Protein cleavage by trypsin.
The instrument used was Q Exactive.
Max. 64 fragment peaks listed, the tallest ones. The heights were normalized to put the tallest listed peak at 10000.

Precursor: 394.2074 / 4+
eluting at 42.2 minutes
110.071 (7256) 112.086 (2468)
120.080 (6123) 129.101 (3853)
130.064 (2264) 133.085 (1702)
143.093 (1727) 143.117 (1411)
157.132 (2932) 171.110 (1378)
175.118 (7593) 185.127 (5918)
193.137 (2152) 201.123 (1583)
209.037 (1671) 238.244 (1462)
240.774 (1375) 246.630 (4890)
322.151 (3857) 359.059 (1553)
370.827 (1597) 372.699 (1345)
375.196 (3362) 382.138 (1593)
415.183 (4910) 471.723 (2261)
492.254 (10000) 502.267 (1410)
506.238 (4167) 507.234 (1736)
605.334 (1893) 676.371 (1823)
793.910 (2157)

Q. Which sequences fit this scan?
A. KYNLLIGEHMAER
Match probability: 99%
Could also be: none

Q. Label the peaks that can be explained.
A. 110.071 [imm(H)] | 112.086 [imm(R-NH3)] | 175.118 [y1] | 322.151 [y5^2+] | 375.196 [y3] | 415.183 [y7^2+] | 471.723 [y8^2+] | 502.267 [b4-NH3] | 506.238 [y4]

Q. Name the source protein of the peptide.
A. Cell shape-determining protein MreB (mreB, A0A0K2G8L5), residues 202 to 214.

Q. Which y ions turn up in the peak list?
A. y1, y3, y4, y5, y7 and y8.

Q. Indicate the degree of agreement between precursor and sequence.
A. Computed m/z 394.2093, giving -4.9 ppm error.

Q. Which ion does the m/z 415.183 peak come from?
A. The peak at m/z 415.183 is y7^2+: the last 7 residues (GEHMAER), charge 2+.